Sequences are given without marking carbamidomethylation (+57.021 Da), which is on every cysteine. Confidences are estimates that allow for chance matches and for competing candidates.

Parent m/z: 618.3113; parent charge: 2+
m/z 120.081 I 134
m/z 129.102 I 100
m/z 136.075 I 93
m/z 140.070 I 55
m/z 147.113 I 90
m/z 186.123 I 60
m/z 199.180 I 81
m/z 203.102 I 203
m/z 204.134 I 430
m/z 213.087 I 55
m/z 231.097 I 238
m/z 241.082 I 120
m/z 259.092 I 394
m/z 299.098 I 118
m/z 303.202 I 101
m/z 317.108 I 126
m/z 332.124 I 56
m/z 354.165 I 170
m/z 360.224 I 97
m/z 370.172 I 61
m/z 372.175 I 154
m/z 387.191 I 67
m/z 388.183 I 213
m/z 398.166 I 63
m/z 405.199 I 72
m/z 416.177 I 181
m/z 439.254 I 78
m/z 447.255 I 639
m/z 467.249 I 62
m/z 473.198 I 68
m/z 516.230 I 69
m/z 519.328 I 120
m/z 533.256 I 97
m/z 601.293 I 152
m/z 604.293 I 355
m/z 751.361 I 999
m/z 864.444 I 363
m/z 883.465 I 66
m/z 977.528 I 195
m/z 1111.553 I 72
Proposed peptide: EELIFAQEEK - almost certain
Molecular formula: C55H86N12O20
Theoretical neutral mass: 1234.6081 Da
Precursor mass error: -0.1 ppm
Matched intensity: 54%
Bond coverage: 7 of 9
Observed mass: 1234.608 Da
Order taken from the database: none
Annotated peaks: immonium F at 120.081, y1-H2O at 129.102, y1 at 147.113, a2 at 231.097, b2-H2O at 241.082, b2 at 259.092, b3-H2O at 354.165, b3 at 372.175, y3-H2O at 387.191, y3 at 405.199, b4-H2O at 467.249, y4-NH3 at 516.230, y4 at 533.256, y5 at 604.293, y6 at 751.361, y7 at 864.444, y8 at 977.528

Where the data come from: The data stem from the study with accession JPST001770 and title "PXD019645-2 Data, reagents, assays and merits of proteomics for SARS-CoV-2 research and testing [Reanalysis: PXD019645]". Cleaved with trypsin. Spectrometer: Orbitrap Fusion Lumos.